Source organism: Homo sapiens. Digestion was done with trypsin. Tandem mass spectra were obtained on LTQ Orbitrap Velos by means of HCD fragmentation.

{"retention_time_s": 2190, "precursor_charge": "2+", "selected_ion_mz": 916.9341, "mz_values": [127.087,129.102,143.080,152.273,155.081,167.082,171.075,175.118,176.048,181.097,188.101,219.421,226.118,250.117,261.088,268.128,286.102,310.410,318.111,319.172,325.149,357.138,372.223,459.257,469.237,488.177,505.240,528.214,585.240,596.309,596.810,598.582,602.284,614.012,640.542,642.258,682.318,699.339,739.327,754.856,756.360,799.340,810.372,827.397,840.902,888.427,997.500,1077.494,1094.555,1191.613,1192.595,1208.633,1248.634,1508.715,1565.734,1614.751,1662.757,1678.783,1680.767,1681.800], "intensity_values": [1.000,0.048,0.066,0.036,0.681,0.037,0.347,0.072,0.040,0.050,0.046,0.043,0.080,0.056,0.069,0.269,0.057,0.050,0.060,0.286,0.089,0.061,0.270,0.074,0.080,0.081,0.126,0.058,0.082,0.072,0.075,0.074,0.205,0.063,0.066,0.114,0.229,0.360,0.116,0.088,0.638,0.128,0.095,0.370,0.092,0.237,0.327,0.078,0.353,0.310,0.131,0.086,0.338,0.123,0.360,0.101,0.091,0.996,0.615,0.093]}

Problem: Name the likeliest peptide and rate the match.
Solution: GPP[Oxidation]GP[Oxidation]M[Oxidation]GPPGLAGPPGESGR
ID confidence: 90%

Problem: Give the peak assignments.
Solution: a2 127.087 | y18 1678.783 | b2 155.081 | y8 756.360 | y9 827.397 | y7 699.339 | y17 1565.734 | y12 1094.555 | internal P[Oxidation]G 171.075 | y14 1248.634 | y11 997.500 | y13 1191.613 | y3 319.172 | b3 268.128 | y19 2+ 888.427 | y7-NH3 682.318 | y6 602.284 | y5 505.240 | y16 1508.715 | y8-NH3 739.327 | b7 642.258 | y9-NH3 810.372 | b4 325.149 | y16 2+ 754.856 | b6 585.240 | internal P[Oxidation]GP[Oxidation]M[Oxidation]G 488.177 | internal AGP 226.118 | b12 1077.494 | y13 2+ iso1 596.810 | y1 175.118 | y13 2+ 596.309 | internal P[Oxidation]M[Oxidation] 261.088 | internal P[Oxidation]G-CO 143.080 | internal GP[Oxidation]M[Oxidation] 318.111 | internal PP[Oxidation]GP[Oxidation]M[Oxidation] 528.214 | b3-H2O 250.117

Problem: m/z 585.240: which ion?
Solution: The identity of the m/z 585.240 peak is b6: the first 6 residues (GPPGPM), charge 1+.

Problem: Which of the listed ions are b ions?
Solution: b2, b3, b4, b6, b7 and b12.